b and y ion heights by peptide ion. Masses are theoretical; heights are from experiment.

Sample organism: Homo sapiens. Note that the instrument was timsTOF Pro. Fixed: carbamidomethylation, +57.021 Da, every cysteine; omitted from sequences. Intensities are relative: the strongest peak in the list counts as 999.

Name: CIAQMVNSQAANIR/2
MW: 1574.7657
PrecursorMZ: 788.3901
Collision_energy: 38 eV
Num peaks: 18
274.122 268 b2
288.203 378 y2
345.159 389 b3
402.246 318 y3
473.218 332 b4
473.283 999 y4
544.320 314 y5
604.258 171 b5
672.379 185 y6
759.411 203 y7
873.454 253 y8
904.402 210 b8
972.522 253 y9
1032.460 282 b9
1103.497 218 b10
1103.563 36 y10
1231.621 303 y11
1302.658 185 y12

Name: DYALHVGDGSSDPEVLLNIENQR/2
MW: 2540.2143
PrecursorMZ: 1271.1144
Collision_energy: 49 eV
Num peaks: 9
463.219 505 b4
546.263 947 y4
600.278 999 b5
699.346 886 b6
871.394 474 b8
999.558 484 y8
1015.448 566 b10
1217.507 433 b12
1324.722 463 y11

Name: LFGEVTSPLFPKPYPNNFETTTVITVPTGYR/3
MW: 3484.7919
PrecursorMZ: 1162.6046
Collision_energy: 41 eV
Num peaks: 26
447.224 921 b4
503.290 274 y9²⁺
546.292 485 b5
593.304 577 y5
647.340 492 b6
692.373 612 y6
707.392 77 b13²⁺
734.372 373 b7
793.420 436 y7
906.504 999 y8
944.509 331 b9
955.486 485 y17²⁺
1005.573 450 y9
1025.028 851 b18²⁺
1085.544 802 y19²⁺
1089.549 908 b19²⁺
1091.577 732 b10
1106.620 352 y10
1149.592 246 y20²⁺
1198.118 464 y21²⁺
1241.120 626 b22²⁺
1271.652 577 y22²⁺
1290.655 429 b23²⁺
1308.716 668 y12
1347.197 584 b24²⁺
1437.758 197 y13

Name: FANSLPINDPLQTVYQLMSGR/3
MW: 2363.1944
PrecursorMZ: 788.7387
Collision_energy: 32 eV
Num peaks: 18
232.140 999 y2
333.156 784 b3
427.713 749 y7²⁺
450.213 792 y4
533.272 362 b5
563.297 965 y5
630.325 715 b6
691.356 724 y6
696.869 698 y12²⁺
743.409 818 b7
854.419 939 y7
857.452 672 b8
916.472 861 y16²⁺
953.487 784 y8
972.479 172 b9
1073.552 224 y19²⁺
1109.070 749 y20²⁺
1182.594 689 y10

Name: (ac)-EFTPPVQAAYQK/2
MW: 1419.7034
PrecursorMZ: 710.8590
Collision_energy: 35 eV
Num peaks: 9
420.177 931 b3
438.235 965 y3
517.229 840 b4
580.309 999 y5
708.367 477 y6
807.436 522 y7
904.489 965 y8
1001.541 681 y9
1102.589 102 y10

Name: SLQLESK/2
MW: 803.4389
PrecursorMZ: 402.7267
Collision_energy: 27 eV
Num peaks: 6
234.145 999 y2
363.187 464 y3
476.271 652 y4
571.309 264 b5
604.330 570 y5
717.414 699 y6

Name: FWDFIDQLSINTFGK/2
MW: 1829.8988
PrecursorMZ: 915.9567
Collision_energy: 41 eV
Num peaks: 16
351.203 669 y3
449.182 530 b3
452.250 659 y4
566.293 273 y5
596.250 608 b4
679.377 402 y6
766.409 540 y7
879.493 469 y8
952.420 675 b7
1007.552 999 y9
1065.504 592 b8
1122.579 412 y10
1235.663 412 y11
1265.620 108 b10
1480.711 850 b12
1497.758 536 y13

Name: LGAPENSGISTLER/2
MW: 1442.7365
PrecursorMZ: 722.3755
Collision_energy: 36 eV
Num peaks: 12
304.162 375 y2
417.246 734 y3
582.288 359 b6
605.325 734 y5
718.409 380 y6
726.342 510 b8
775.431 999 y7
862.463 385 y8
976.506 505 y9
1105.548 135 y10
1202.601 401 y11
1273.638 484 y12

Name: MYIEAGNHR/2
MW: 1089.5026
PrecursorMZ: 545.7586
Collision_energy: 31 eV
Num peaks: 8
408.195 886 b3
483.242 542 y4
537.238 820 b4
554.279 635 y5
665.296 602 b6
683.322 999 y6
796.406 265 y7
959.469 66 y8

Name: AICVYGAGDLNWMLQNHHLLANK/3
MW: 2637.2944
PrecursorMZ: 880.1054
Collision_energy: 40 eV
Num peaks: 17
345.159 632 b3
444.228 367 b4
558.361 347 y5
607.291 775 b5
664.312 374 b6
695.420 666 y6
735.349 591 b7
832.479 564 y7
946.522 449 y8
952.483 619 y16²⁺
988.002 482 y17²⁺
1016.513 768 y18²⁺
1074.580 197 y9
1098.044 999 y19²⁺
1147.579 503 y20²⁺
1187.664 428 y10
1227.594 795 y21²⁺

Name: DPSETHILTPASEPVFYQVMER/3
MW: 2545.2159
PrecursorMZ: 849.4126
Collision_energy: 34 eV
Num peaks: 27
435.202 460 y3
497.746 561 b9²⁺
534.270 276 y4
536.268 535 y8²⁺
546.272 469 b10²⁺
581.791 657 b11²⁺
584.795 999 y9²⁺
649.316 894 y10²⁺
662.329 377 y5
667.268 223 b6
689.828 539 b13²⁺
738.354 574 b14²⁺
776.877 570 y13²⁺
780.352 219 b7
787.888 416 b15²⁺
825.392 346 y6
861.423 79 b16²⁺
893.436 408 b8
940.485 298 y16²⁺
972.461 447 y7
994.484 416 b9
1071.529 272 y8
1162.574 464 b11
1168.582 802 y9
1249.606 408 b12
1378.649 202 b13
1455.694 219 y12

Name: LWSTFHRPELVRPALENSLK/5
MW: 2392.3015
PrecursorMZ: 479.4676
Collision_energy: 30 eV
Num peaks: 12
260.197 999 y2
300.171 735 b2
347.229 404 y3
461.272 438 y4
590.314 618 y5
733.422 578 y13²⁺
761.917 876 b12²⁺
774.436 662 y7
810.444 780 b13²⁺
845.962 584 b14²⁺
871.488 157 y8
880.002 578 y15²⁺

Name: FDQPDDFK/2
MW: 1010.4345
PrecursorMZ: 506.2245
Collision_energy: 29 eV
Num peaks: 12
263.103 122 b2
294.181 547 y2
391.161 113 b3
409.208 429 y3
488.214 62 b4
524.235 514 y4
603.241 65 b5
621.288 999 y5
718.268 120 b6
749.346 184 y6
864.373 113 y7
865.336 63 b7